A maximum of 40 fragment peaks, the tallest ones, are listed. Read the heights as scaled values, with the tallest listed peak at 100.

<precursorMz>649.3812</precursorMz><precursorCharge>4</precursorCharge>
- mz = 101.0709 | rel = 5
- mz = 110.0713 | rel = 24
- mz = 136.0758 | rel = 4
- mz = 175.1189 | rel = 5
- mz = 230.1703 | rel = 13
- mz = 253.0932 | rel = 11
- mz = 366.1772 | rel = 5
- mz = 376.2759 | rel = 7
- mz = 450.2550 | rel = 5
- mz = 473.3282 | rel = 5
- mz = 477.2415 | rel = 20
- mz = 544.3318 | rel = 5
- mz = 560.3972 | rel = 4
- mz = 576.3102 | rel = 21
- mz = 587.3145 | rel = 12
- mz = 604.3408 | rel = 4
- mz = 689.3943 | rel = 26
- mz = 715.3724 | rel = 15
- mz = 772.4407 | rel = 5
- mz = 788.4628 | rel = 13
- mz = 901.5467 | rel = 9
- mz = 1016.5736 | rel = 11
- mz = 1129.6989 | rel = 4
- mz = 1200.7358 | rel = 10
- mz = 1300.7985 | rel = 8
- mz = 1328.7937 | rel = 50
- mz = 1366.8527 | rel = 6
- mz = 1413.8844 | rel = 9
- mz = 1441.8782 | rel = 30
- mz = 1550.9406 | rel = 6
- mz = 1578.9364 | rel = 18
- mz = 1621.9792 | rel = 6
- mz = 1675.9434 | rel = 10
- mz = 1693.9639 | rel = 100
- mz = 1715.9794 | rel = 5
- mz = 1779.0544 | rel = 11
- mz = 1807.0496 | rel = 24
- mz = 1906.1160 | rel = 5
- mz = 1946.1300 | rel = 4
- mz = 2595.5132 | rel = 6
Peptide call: DAK[TMT6plex]LDK[TMT6plex]AQIHDLVLVGGSTR
Reliability: secure, 99%
Next best: none
Modified residues: a TMT 6/10/11-plex tag on K3 and a TMT 6/10/11-plex tag on K6; Backbone bonds with an ion: 13 of 19; Source protein: Heat shock 70 kDa protein 1A (HSPA1A, P0DMV8); Taxon: Homo sapiens; Neutral mass: 2593.496 Da
Labelled peaks:
101.0709: imm. Q
110.0713: imm. H
175.1189: y1
230.1703: cleaved tag
253.0932: internal HD
366.1772: internal IHD
477.2415: y5
544.3318: b3
576.3102: y6
689.3943: y7
772.4407: b5
788.4628: y8
901.5467: y9
1016.5736: y10
1129.6989: b6
1200.7358: b7
1300.7985: a8
1328.7937: b8
1413.8844: a9
1441.8782: b9
1550.9406: a10
1578.9364: b10
1675.9434: b11-H2O
1693.9639: b11
1779.0544: a12
1807.0496: b12
1906.1160: b13

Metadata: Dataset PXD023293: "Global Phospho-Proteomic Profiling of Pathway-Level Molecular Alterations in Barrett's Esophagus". Sample from Homo sapiens. Experimental condition: material: esophageal biopsy; multiplexed: Barrett's esophagus, paired adjacent normal and non-Barrett's control biopsies. Protein digestion was performed with trypsin. Instrument used: Q Exactive HF-X. Fragment m/z values are singly charged equivalents where a charge could be assigned, and as recorded otherwise.